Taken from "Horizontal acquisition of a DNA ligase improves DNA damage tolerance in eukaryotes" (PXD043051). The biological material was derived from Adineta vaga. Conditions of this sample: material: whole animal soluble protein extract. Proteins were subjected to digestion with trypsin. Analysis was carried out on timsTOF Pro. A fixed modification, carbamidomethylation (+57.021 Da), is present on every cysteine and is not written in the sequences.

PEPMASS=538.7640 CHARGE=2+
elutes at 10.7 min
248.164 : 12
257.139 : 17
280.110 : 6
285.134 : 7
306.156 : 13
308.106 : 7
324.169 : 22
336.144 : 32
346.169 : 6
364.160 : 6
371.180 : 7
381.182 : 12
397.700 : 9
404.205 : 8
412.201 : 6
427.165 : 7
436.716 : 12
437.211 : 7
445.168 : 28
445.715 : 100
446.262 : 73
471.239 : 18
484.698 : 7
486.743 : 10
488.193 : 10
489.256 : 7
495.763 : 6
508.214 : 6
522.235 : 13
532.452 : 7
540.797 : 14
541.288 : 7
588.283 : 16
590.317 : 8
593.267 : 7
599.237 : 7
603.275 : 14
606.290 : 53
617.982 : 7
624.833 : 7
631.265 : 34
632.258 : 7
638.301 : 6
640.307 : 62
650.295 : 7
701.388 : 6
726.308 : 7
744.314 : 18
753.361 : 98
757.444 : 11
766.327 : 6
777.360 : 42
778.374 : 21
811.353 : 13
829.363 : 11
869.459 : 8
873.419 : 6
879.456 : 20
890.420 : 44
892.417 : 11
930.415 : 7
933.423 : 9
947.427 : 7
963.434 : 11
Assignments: 248.164 -> y2 | 446.262 -> y4 | 606.290 -> y5 | 753.361 -> y6 | 890.420 -> y7 | 445.715 -> y7²⁺ | 324.169 -> b3 | 471.239 -> b4 | 631.265 -> b5 | 829.363 -> b7 | 930.415 -> b8 | 588.283 -> y5-H2O | 436.716 -> y7-H2O²⁺ | 486.743 -> y8-NH3²⁺ | 306.156 -> b3-H2O | 811.353 -> b7-H2O | 603.275 -> a5 | 257.139 -> int HF-CO | 280.110 -> int FC-CO | 285.134 -> int HF | 308.106 -> int FC | 445.168 -> int HFC
Plausible peptides:
* SVHFCPTTK - confident
Modified residues: only the fixed ones
Theoretical neutral mass: 1075.5121 Da
Error: +1.3 ppm
Bonds covered: 6 of 8
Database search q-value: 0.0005